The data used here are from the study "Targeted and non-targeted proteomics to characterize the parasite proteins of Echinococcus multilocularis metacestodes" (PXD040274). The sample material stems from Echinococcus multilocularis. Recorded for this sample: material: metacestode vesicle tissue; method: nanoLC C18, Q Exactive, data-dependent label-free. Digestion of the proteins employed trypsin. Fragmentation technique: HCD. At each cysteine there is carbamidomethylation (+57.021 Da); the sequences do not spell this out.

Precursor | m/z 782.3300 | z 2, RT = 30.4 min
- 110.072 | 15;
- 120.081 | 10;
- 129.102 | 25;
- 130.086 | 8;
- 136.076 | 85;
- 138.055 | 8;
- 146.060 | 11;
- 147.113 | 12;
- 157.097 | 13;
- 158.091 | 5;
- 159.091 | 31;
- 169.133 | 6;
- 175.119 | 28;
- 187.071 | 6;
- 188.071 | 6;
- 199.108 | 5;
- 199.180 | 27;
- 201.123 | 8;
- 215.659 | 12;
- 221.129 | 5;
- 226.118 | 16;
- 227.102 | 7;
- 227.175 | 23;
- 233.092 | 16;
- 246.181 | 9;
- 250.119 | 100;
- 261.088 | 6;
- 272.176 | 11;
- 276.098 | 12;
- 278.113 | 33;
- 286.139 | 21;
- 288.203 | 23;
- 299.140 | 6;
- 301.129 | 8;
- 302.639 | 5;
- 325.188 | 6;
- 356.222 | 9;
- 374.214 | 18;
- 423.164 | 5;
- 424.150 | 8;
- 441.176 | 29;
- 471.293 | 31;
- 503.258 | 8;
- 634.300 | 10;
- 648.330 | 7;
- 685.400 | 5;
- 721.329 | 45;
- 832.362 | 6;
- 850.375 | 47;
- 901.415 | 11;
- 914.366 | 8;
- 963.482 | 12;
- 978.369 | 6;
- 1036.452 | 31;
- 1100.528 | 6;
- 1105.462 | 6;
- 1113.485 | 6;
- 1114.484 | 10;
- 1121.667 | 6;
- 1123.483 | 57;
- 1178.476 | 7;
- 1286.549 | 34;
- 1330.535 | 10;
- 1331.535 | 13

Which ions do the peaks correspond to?
y1+ +R: 175.119
y3+ +AQ: 374.214
y4+ +E: 503.258
y5+ +M: 634.300
y6+ +S: 721.329
y7+ +E: 850.375
y8+ +W: 1036.452
y9+ +S: 1123.483
y10+ +Y: 1286.549
b2+ +NY: 278.113
b3+ +Y: 441.176
y1-NH3+: 158.091
y7-H2O+: 832.362
y9-H2O+: 1105.462
b2-NH3+: 261.088
b3-H2O+: 423.164
b3-NH3+: 424.150
a2+: 250.119
immonium Y: 136.076
immonium W: 159.091

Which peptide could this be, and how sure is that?
NYYSWESMEAQR
Confidence: 99%

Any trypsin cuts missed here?
Missed cleavages: none.

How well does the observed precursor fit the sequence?
-0.3 ppm, based on a calculated m/z of 782.3303.

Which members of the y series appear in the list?
y1, y3, y4, y5, y6, y7, y8, y9 and y10.

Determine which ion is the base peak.
That peak, m/z 250.119, is a2+: the first 2 residues (NY), charge 1+, minus CO.